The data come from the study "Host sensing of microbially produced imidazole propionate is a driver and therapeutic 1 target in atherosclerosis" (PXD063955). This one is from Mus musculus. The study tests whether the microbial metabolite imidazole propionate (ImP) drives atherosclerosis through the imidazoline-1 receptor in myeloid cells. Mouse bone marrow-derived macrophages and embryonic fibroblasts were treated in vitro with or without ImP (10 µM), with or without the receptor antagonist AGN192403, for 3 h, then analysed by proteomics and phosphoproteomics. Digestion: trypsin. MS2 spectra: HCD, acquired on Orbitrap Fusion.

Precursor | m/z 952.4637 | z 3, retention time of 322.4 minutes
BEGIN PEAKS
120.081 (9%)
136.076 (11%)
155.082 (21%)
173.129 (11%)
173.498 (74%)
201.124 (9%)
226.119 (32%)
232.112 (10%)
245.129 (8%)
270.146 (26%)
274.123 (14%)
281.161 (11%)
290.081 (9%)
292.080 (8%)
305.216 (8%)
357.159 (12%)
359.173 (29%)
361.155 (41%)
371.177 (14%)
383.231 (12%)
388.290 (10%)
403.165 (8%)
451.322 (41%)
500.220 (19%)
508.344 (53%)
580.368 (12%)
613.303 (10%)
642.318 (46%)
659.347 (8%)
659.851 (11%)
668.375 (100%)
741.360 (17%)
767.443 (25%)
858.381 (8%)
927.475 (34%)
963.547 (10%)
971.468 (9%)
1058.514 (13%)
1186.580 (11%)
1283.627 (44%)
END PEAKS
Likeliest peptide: SLC(cam)IPFNPLC(cam)ELQPGAMC(cam)VC(cam)GK(tmtpro) (prob. 90%)
Formula: C116[13C]7H200N30[15N]2O35S5
Monoisotopic mass: 2854.3633 Da
Bonds covered: 10 of 21
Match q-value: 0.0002
Source protein: Bifunctional glutamate/proline--tRNA ligase (Eprs1, Q8CGC7)
Taxon: Mus musculus
Measured neutral mass: 2854.369 Da
Residues the ladder does not order: S1-L2, I4-Q13, G15-A16
Matched peaks: {"y1 +K(tmtpro)": 451.322, "y2 +G": 508.344, "y3 +C(cam)": 668.375, "y4 +V": 767.443, "y5 +C(cam)": 927.475, "y6 +M": 1058.514, "y8 +GA": 1186.580, "y9 +P": 1283.627, "y9(2+)": 642.318, "b2 +SL": 201.124, "b3 +C(cam)": 361.155, "a2": 173.129, "int(PG)": 155.082, "int(QP)": 226.119, "int(PF)": 245.129, "int(LC(cam))": 274.123, "int(C(cam)E)": 290.081, "int(MC(cam))": 292.080, "int(PGAM)": 357.159, "int(PFN)": 359.173, "int(C(cam)IP)": 371.177, "int(LC(cam)E)": 403.165, "int(PLC(cam)E)": 500.220, "int(PLC(cam)EL)": 613.303, "int(PLC(cam)ELQ)": 741.360, "immonium F": 120.081, "intact tag": 305.216}